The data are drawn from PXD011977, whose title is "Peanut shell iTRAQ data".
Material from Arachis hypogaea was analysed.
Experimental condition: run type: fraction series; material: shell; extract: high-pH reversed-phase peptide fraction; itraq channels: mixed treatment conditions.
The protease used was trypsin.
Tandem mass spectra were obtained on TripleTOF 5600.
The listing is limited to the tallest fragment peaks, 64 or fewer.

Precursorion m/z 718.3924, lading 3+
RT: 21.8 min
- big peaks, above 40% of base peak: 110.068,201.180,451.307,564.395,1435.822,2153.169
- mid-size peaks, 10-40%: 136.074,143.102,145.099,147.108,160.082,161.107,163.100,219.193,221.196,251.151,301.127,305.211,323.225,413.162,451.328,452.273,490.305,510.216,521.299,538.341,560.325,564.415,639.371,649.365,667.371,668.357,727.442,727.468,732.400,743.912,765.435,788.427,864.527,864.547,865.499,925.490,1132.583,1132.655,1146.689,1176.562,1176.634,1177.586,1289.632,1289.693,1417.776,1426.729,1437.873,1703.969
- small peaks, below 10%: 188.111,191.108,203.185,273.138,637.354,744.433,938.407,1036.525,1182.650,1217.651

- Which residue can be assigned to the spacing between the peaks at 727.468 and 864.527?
  The gap equals 137.059 and corresponds to histidine (H), which has a residue mass of 137.059.

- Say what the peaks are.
  564.395 -> y2+ +IK[+304.2054], 727.468 -> y3+ +Y, 864.527 -> y4+ +H, 743.912 -> y10++, 452.273 -> b1+ +[+304.2054]-F, 667.371 -> b3+ +SQ, 1176.562 -> b8+, 1289.693 -> b9+ +I, 1426.729 -> b10+ +H, 521.299 -> b2-H2O+, 649.365 -> b3-H2O+, 639.371 -> a3+, 2153.169 -> precursor+, 510.216 -> PPAED internal, 136.074 -> immonium Y, 305.211 -> cleaved tag

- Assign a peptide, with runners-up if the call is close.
  * [+304.2054]-FSQPPAEDIHYIK[+304.2054]: firm

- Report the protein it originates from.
  SAM domain-containing protein (Ahy_B10g104062, A0A444X4N2), residues 185 to 197; number of other genes with the same peptide: 1.

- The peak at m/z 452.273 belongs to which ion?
  The annotation at m/z 452.273 is b1+, which stands for the first residue (F), charge 1+.

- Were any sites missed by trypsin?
  Missed cleavages: none.

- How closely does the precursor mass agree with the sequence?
  The m/z should be 718.3999 in theory, so the error is -10.4 ppm.